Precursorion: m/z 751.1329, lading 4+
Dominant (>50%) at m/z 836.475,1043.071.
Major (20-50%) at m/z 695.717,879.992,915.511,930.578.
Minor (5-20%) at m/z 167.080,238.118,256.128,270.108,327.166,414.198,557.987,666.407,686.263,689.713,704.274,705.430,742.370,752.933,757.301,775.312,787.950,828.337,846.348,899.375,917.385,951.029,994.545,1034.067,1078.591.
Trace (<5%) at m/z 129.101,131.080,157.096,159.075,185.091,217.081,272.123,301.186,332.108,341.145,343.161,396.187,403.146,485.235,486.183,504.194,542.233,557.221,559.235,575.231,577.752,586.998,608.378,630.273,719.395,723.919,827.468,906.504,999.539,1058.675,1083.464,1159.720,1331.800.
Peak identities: 301.186 (y3); 608.378 (y6); 705.430 (y7); 930.578 (y9); 1058.675 (y10); 1159.720 (y11); 1331.800 (y13); 666.407 (y13++); 723.919 (y14++); 787.950 (y16++); 836.475 (y17++); 557.987 (y17+++); 879.992 (y18++); 586.998 (y18+++); 915.511 (y19++); 951.029 (y20++); 994.545 (y21++); 1043.071 (y22++); 695.717 (y22+++); 1078.591 (y23++); 719.395 (y23+++); 159.075 (b2); 403.146 (b4); 504.194 (b5); 575.231 (b6); 704.274 (b7); 775.312 (b8); 846.348 (b9); 917.385 (b10); 129.101 (y1-H2O); 827.468 (y17-H2O++); 906.504 (y19-H2O++); 1034.067 (y22-H2O++); 270.108 (b3-H2O); 486.183 (b5-H2O); 557.221 (b6-H2O); 686.263 (b7-H2O); 757.301 (b8-H2O); 828.337 (b9-H2O); 899.375 (b10-H2O); 1083.464 (b12-H2O); 131.080 (a2); 157.096 (int(PS-CO)); 167.080 (int(PS-H2O)); 185.091 (int(PS)); 217.081 (int(SE)); 238.118 (int(APS-H2O)); 256.128 (int(APS)); 272.123 (int(AEA)); 327.166 (int(AAPS)); 332.108 (int(SED)); 341.145 (int(PAGD)); 343.161 (int(AEAA)); 414.198 (int(PSAAS))
Possible peptides:
* ASEDTAEAAAPSAASPAGDTATKPKPPPIGPK 0.99
Modified residues: none | Formula: C129H209N35O47 | Calculated monoisotopic mass: 3000.5040 Da | Matched intensity: 93% | Protein: Uncharacterized protein (KIW84_061780, A0A9D4W584) | Residues: 53-84 | Neutral mass: 3000.502 Da | Residues whose order the peaks leave open: A1-S2, E3-D4, A17-G18, T20-A21, P24-K25, P27-I29, G30-K32

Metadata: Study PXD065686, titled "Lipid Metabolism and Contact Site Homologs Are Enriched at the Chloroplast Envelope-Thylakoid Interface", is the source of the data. The sample comes from Lathyrus oleraceus. Recorded for this sample: material: chloroplast membrane fraction; extract: sucrose gradient membrane fraction, in-gel tryptic digest. The proteins were cleaved with trypsin. Run on Orbitrap Eclipse.